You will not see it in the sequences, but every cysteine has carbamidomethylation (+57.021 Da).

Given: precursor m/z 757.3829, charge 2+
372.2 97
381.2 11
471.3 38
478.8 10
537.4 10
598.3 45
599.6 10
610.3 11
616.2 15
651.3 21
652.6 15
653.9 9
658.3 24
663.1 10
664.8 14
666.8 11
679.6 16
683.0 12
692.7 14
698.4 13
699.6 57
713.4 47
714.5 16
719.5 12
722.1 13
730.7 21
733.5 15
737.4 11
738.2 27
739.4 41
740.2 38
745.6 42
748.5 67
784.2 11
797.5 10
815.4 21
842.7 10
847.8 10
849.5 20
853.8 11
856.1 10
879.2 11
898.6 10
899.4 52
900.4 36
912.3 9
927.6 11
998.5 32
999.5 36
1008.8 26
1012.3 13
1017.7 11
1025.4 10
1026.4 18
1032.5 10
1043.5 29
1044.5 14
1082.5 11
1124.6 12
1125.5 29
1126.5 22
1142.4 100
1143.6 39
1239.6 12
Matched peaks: y4 = 372.2, y5 = 471.3, y7 = 713.4, y8 = 899.4, y9 = 998.5, y13++ = 664.8, b10 = 1043.5, b11 = 1142.4, b12 = 1239.6, b8-NH3 = 784.2, b9-H2O = 912.3, b10-H2O = 1025.4, b10-NH3 = 1026.4, b11-NH3 = 1125.5, p-H2O++ = 748.5, y7 M+1 = 714.5, y8 M+1 = 900.4, b10 M+1 = 1044.5
Proposed peptides:
* ANSDGAVWEIVPAGK	confident
Formula: C67H104N18O22; Theoretical neutral mass: 1512.7573 Da; Mass error: -4.0 ppm; Explained intensity: 43%; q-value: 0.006; Observed mass: 1512.751 Da; Order not fixed by the main ion series: A1-N2, S3-A6, E9-I10, A13-K15

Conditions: Taxonomy: Ceratopteris richardii. Conditions of this sample: run type: fraction series; material: frond extract; extract: native extract, size exclusion chromatography. Digestion protease: trypsin. MS/MS acquired on Orbitrap Fusion. Fragment m/z values are accurate only to about 0.5.